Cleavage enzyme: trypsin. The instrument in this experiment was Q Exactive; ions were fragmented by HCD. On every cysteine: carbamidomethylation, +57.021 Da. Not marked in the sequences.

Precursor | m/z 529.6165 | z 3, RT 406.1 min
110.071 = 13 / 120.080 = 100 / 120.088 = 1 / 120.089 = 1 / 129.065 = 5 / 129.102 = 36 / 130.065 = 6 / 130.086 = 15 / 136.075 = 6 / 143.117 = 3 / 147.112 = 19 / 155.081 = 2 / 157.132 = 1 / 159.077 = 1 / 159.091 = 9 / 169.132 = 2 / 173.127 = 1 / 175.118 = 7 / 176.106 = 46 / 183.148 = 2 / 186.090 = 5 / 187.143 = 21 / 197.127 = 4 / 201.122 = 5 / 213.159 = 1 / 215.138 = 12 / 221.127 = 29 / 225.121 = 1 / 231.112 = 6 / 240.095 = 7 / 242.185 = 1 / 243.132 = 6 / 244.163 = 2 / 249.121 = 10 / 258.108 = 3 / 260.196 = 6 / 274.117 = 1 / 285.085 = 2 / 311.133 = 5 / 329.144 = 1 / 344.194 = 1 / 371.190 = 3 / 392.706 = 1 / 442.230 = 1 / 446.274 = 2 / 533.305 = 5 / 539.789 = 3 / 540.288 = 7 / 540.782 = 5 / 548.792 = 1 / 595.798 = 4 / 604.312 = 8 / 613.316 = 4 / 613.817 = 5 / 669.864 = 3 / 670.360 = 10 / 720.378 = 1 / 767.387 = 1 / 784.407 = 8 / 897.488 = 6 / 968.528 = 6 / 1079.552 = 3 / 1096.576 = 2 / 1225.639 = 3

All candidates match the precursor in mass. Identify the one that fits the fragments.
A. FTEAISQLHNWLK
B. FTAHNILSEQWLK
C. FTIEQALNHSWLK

Chosen: C (FTIEQALNHSWLK).

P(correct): 99%
Marked peaks: y1 147.112; y2 260.196; y3 446.274; y4 533.305; y5 670.360; y6 784.407; y6++ 392.706; y7 897.488; y8 968.528; y9 1096.576; y9++ 548.792; y10 1225.639; y10++ 613.316; y11++ 669.864; y12++ 720.378; b2 249.121; y1-H2O 129.102; y1-NH3 130.086; y2-H2O 242.185; y6-NH3 767.387; y9-NH3 1079.552; y9-H2O++ 539.789; y9-NH3++ 540.288; y10-H2O++ 604.312; b2-H2O 231.112; b3-H2O 344.194; a2 221.127; internal TI-CO 187.143; internal TI-H2O 197.127; internal TI 215.138; internal IE-H2O 225.121; internal EQ-H2O 240.095; internal IE 243.132; internal EQ 258.108; internal SW 274.117; internal EQA-H2O 311.133; internal EQA 329.144; internal IEQ 371.190; internal IEQA 442.230; imm(H) 110.071; imm(F) 120.080; imm(W) 159.091; y10++ isotope 613.817